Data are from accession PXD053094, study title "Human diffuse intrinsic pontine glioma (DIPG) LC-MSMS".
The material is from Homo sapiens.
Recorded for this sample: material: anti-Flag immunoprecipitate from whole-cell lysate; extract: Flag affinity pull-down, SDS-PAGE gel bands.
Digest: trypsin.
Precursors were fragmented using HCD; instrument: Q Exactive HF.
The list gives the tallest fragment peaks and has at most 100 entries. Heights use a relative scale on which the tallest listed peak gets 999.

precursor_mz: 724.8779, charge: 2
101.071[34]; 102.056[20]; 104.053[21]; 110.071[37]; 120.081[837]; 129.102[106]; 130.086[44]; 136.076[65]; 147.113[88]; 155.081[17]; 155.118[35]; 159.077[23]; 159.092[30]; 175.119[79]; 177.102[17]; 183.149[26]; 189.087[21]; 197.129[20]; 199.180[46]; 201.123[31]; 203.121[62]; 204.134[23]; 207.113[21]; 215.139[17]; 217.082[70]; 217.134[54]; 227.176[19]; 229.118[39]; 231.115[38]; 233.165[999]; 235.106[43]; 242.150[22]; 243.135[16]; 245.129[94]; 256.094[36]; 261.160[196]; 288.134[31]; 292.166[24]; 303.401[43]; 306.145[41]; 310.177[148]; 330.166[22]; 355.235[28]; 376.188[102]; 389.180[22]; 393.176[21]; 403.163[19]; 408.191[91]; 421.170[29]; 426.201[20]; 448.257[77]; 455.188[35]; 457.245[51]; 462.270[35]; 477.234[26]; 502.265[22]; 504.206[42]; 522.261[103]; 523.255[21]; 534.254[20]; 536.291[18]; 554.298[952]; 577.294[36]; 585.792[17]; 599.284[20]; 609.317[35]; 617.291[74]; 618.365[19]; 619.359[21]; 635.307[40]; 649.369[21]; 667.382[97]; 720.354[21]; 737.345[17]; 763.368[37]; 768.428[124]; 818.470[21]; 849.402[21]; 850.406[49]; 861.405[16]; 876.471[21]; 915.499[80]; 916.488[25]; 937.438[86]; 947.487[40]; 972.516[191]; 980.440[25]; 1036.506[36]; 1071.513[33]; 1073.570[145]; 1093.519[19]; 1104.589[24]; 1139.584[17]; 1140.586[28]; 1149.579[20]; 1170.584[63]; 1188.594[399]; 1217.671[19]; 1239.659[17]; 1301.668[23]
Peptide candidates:
1) FIDTGFTLPFYK (0.99)
Mods: none; Formula: C73H101N13O18; Calculated mass: 1447.7388 Da; Error: +1.7 ppm; Explained intensity: 73%; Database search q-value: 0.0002; Taxon: Homo sapiens; Residues whose order the peaks leave open: none
Annotated peaks: 147.113 [y1], 310.177 [y2], 457.245 [y3], 554.298 [y4], 667.382 [y5], 768.428 [y6], 915.499 [y7], 972.516 [y8], 1073.570 [y9], 1188.594 [y10], 1301.668 [y11], 261.160 [b2], 376.188 [b3], 477.234 [b4], 534.254 [b5], 1139.584 [b10], 129.102 [y1-18], 130.086 [y1-17], 292.166 [y2-18], 536.291 [y4-18], 1170.584 [y10-18], 585.792 [y10-18^2+], 233.165 [a2], 159.077 [internal TG], 189.087 [internal DT-28], 197.129 [internal TL-18], 201.123 [internal ID-28], 215.139 [internal TL], 217.082 [internal DT], 217.134 [internal PF-28], 229.118 [internal ID], 245.129 [internal PF], 288.134 [internal TGF-18], 306.145 [internal TGF], 330.166 [internal IDT], 408.191 [internal PFY], 421.170 [internal DTGF], 120.081 [immonium F], 136.076 [immonium Y]